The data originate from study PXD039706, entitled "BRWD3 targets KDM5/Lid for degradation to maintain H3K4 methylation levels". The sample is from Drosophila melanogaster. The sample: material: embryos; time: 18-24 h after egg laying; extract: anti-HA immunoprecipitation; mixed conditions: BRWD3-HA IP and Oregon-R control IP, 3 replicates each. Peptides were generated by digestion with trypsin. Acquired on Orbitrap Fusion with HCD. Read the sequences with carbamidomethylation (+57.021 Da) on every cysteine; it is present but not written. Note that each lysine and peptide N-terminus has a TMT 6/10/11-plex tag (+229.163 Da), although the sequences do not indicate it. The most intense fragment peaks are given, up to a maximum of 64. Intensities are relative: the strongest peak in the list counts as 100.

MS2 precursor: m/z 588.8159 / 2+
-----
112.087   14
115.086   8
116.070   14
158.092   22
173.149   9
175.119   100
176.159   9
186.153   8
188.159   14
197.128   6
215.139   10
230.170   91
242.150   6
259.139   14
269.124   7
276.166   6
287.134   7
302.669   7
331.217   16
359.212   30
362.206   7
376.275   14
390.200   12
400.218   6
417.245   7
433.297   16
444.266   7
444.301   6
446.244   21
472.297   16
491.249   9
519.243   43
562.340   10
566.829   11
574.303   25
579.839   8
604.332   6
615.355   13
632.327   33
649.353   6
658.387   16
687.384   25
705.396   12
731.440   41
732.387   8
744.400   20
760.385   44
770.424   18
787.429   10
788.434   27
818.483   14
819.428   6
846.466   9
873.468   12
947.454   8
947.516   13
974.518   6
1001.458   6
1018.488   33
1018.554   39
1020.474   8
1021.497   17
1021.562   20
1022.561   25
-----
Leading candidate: CEIQLER
Assignment confidence: 99%
Chemical formula: C46[13C]4H86N13[15N]O16S; Precursor mass error: +0.1 ppm; Share of listed intensity explained: 40%; Precursor neutral mass: 1175.617 Da
Peak labels: 175.119 y1 | 230.170 tag ion | 760.385 b4 | 519.243 b2 | 632.327 b3 | 158.092 y1-NH3 | 658.387 y5 | 112.087 immonium R-NH3 | 873.468 b5 | 390.200 b1 | 787.429 y6 | 491.249 a2 | 732.387 a4 | 287.134 y2-NH3 | 362.206 a1 | 417.245 y3 | 604.332 a3 | 400.218 y3-NH3